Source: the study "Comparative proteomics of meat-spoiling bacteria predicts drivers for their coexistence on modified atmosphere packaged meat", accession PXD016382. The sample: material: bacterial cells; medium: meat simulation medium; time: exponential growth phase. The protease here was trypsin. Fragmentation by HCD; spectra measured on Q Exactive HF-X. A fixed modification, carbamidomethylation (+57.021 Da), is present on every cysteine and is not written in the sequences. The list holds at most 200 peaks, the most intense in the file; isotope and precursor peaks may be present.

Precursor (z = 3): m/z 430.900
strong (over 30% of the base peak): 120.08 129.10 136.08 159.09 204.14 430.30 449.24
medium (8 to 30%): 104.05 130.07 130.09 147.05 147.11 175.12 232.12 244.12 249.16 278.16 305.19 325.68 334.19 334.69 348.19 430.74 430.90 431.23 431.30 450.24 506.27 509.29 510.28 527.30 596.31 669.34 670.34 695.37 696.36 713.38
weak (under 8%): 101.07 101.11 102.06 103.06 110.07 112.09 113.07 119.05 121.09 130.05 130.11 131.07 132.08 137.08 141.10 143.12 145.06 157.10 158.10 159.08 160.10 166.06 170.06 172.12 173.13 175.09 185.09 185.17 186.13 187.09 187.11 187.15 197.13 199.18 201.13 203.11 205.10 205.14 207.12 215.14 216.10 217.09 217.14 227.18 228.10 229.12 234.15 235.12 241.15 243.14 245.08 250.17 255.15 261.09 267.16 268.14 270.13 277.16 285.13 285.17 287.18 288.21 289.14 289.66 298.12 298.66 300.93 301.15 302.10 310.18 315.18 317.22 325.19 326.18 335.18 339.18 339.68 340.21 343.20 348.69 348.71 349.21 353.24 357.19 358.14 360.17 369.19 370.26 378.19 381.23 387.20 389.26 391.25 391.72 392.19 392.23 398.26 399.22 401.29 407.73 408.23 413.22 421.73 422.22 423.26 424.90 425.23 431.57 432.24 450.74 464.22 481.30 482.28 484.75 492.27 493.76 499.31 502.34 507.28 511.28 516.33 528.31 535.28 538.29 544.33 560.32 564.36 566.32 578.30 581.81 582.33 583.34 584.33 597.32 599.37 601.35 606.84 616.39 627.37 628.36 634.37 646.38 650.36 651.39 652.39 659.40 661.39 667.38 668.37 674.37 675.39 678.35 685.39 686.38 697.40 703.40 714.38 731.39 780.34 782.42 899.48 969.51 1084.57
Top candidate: QRIE[Dehydrated]WFGSTGK
How sure: long shot, 30%
Other possibilities: QRIEWFGS[Dehydrated]TGK [long shot, 10%]
Neutral mass: 1289.678 Da
Peaks accounted for (top candidate):
m/z 120.08: imm F
m/z 159.09: imm W
m/z 449.24: y(5)
m/z 204.14: y(2)
m/z 129.10: y(1)-H2O
m/z 147.11: y(1)
m/z 596.31: y(6)
m/z 509.29: b(4)
m/z 130.09: y(1)-NH3
m/z 695.37: b(5)
m/z 305.19: y(3)
m/z 348.19: b(5)(2+)
m/z 430.90: prec(3+)
m/z 450.24: y(5) M+1
m/z 255.15: b(4)(2+)
m/z 186.13: y(2)-H2O
m/z 268.14: b(2)-NH3
m/z 121.09: imm F M+1
m/z 421.73: b(6)(2+)
m/z 667.38: a(5)
m/z 285.17: b(2)
m/z 267.16: b(2)-H2O
m/z 578.30: y(6)-H2O
m/z 597.32: y(6) M+1
m/z 287.18: y(3)-H2O
m/z 381.23: b(3)-NH3
m/z 101.07: a(1)
m/z 205.14: y(2) M+1
m/z 484.75: b(8)-H2O(2+)
m/z 160.10: imm W M+1
m/z 348.69: b(5)(2+) M+1
m/z 678.35: b(5)-NH3
m/z 398.26: b(3)
m/z 493.76: b(8)(2+)
m/z 112.09: imm R-NH3
m/z 187.11: y(2)-NH3
m/z 298.66: y(6)(2+)
m/z 581.81: y(10)(2+)
m/z 289.66: y(6)-H2O(2+)
m/z 101.11: imm K
m/z 424.90: prec-H2O(3+)
m/z 492.27: b(4)-NH3
m/z 425.23: prec-H2O(3+) M+1
m/z 370.26: a(3)